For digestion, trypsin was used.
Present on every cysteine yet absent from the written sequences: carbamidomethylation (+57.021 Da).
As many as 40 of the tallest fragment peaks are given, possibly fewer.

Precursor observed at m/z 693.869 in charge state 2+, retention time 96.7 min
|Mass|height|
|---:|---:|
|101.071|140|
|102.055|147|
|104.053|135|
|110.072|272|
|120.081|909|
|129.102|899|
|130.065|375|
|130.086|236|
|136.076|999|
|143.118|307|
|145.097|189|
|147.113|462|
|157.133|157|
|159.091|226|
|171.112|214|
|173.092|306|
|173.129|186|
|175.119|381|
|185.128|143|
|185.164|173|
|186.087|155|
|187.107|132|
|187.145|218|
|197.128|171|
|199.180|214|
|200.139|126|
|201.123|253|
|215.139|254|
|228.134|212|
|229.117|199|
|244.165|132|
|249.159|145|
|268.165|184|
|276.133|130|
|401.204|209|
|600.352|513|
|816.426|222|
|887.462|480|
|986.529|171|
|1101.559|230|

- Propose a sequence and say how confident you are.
  ATLDVATDPWGIK, 99%

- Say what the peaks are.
  129.102 -> y1-H2O; 130.086 -> y1-NH3; 145.097 -> a2; 147.113 -> y1; 159.091 -> imm W; 173.092 -> b2; 268.165 -> b3-H2O; 401.204 -> b4; 600.352 -> y5; 816.426 -> y7; 887.462 -> y8; 986.529 -> y9; 1101.559 -> y10